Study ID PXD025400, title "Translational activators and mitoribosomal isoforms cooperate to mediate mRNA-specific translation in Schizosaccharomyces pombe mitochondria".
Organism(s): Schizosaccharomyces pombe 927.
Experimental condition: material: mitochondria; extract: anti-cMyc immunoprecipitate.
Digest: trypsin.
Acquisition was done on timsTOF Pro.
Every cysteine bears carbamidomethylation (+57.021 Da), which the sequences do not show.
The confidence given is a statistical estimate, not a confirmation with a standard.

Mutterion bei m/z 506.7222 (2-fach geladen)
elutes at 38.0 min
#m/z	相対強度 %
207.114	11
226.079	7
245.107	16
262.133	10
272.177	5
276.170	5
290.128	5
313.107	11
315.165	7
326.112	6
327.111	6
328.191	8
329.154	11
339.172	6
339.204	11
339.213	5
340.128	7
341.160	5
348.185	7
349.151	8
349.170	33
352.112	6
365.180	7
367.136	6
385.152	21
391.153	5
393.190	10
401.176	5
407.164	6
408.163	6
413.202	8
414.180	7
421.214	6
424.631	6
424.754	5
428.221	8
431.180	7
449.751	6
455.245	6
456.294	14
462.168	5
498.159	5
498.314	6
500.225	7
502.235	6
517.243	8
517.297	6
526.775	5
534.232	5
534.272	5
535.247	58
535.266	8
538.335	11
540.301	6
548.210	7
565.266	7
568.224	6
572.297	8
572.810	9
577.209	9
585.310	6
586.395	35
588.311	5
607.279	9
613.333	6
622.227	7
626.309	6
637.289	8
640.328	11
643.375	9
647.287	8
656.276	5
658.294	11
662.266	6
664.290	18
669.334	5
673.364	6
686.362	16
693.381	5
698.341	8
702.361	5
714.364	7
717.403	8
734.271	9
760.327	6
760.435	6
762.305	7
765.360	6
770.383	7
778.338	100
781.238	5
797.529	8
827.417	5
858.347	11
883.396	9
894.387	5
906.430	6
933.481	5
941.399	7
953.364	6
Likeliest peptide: AYNEWSDK - 0.99
PTMs: none
Theoretical neutral mass: 1011.4298 Da
Mass error: +0.1 ppm
Explained intensity: 27%
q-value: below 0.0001
Source protein: ATP synthase subunit 4, mitochondrial (atp4, O94373)
Location: 112-119
Observed mass: 1011.430 Da
Interpreted peaks: [(349.170, "y3 +SDK"), (535.247, "y4 +W"), (664.290, "y5 +E"), (778.338, "y6 +N"), (941.399, "y7 +Y"), (349.151, "b3 +AYN"), (517.243, "y4-H2O"), (760.327, "y6-H2O"), (734.271, "b6-NH3"), (207.114, "a2")]